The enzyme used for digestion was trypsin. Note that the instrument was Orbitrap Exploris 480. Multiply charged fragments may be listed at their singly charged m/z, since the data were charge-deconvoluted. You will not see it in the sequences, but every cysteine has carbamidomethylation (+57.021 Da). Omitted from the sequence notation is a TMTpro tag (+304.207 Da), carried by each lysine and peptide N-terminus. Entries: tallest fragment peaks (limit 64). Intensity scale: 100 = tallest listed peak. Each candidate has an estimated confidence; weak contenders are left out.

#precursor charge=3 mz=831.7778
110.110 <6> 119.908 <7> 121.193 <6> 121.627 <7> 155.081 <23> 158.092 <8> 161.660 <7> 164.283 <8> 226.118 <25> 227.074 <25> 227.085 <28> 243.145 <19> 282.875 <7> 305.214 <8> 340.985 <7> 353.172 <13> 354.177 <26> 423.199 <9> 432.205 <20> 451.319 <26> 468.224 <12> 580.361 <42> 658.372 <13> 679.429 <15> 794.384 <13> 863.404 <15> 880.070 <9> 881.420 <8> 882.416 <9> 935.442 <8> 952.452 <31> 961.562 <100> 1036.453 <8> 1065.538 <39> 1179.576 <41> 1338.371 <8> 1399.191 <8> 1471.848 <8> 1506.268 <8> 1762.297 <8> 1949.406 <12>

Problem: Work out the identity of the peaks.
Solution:
451.319 y1 +K
580.361 y2 +E
679.429 y3 +V
961.562 y6 +PAN
794.384 b5
881.420 b6 +S
952.452 b7 +A
1065.538 b8 +L
1179.576 b9 +N
863.404 b6-H2O
155.081 int. PG
226.118 int. QP
354.177 int. PGAQ
305.214 cleaved tag
882.416 b6 iso1

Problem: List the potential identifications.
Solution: N[Deamidated]DSTASALNPGAQPANVEK, 95%

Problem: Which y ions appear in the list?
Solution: y1, y2, y3 and y6.

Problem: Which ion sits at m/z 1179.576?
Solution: The peak at m/z 1179.576 is the ion b9, which here means the first 9 residues (NDSTASALN), charge 1+.

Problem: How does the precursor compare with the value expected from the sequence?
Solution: m/z calculated: 831.7741. Resulting error: +4.5 ppm.